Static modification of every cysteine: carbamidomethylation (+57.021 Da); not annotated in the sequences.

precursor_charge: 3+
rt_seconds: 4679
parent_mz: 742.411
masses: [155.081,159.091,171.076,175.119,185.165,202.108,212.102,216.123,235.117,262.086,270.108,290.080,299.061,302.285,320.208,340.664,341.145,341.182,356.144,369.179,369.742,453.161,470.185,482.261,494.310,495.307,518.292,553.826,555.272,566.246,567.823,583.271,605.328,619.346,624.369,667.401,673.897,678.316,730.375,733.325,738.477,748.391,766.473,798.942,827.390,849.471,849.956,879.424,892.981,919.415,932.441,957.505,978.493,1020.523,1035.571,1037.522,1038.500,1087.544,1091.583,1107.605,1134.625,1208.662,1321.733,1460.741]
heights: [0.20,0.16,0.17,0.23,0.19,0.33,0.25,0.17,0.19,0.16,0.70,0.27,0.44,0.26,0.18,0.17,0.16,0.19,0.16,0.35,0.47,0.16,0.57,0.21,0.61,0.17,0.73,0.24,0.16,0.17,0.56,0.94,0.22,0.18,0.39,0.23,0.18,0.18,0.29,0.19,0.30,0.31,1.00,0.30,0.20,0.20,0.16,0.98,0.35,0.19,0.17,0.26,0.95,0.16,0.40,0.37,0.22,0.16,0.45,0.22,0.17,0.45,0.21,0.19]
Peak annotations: 619.346 = y5, 748.391 = y6, 879.424 = y7, 978.493 = y8, 1091.583 = y9, 730.375 = y13^2+, 667.401 = b5, 766.473 = b6, 1035.571 = b9, 518.292 = b9^2+, 1134.625 = b10, 567.823 = b10^2+, 624.369 = b11^2+, 673.897 = b12^2+, 738.477 = a6, 270.108 = internal PGD, 369.179 = internal VPGD, 482.261 = internal PGDVL, 159.091 = W immonium
Proposed sequence: WRKPVVPGDVLVMEMELVK
Confidence: 0.90
Share of listed intensity explained: 42% | Species: Ectocarpus siliculosus | Order taken from the database: W1-V5, P7-D9, M15-K19
Probable second peptide in the scan: NPEEIPFTSTGAEYVCESTGAFLTEEKVQPHLK, charge 5, m/z 742.56; its peaks: 212.102 = b2, 341.145 = b3, 470.185 = b4, 494.310 = y4, 583.271 = b5, 827.390 = b7, 1107.605 = y9, 1208.662 = y10

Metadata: The sample originates from Ectocarpus siliculosus. Conditions of this sample: strain: Ec32; material: histones from isolated nuclei; extract: acid-extracted histones, SDS-PAGE gel band, protease digest. Digest: trypsin. Instrument used: Q Exactive HF-X. Fragmentation used: HCD.